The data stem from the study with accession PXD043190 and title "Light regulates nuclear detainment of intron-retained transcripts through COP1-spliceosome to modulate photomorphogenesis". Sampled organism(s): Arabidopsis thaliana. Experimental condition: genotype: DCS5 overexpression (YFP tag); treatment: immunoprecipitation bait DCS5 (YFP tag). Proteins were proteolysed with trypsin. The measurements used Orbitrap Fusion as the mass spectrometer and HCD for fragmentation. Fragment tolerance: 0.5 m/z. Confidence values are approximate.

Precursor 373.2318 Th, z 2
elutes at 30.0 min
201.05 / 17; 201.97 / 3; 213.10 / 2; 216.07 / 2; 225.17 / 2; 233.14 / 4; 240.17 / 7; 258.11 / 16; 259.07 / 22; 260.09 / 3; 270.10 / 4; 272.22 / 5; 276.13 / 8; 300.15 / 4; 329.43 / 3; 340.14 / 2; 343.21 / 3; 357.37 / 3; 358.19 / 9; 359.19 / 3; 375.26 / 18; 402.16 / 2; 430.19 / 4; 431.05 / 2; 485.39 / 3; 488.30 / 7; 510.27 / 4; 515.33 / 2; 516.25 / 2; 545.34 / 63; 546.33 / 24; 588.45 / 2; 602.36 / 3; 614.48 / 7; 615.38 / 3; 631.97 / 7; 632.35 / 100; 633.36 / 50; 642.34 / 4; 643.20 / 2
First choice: ISGIVTR (very strong)
PTMs: none
Matched intensity: 80%
Bond coverage: 5 of 6
Protein match: DNA replication licensing factor MCM7 (MCM7, P43299)
Organism: Arabidopsis thaliana
Stretches of unproven order: T6-R7
Peak annotations: 632.35 is y6+ | 545.34 is y5+ | 633.36 is y6+ 13C | 546.33 is y5+ 13C | 259.07 is y2-NH3+ | 375.26 is y3+ | 201.05 is b2+ | 258.11 is b3+ | 358.19 is y3-NH3+ | 276.13 is y2+ | 488.30 is y4+ | 240.17 is b3-H2O+ | 359.19 is y3-NH3+ 13C | 343.21 is a4+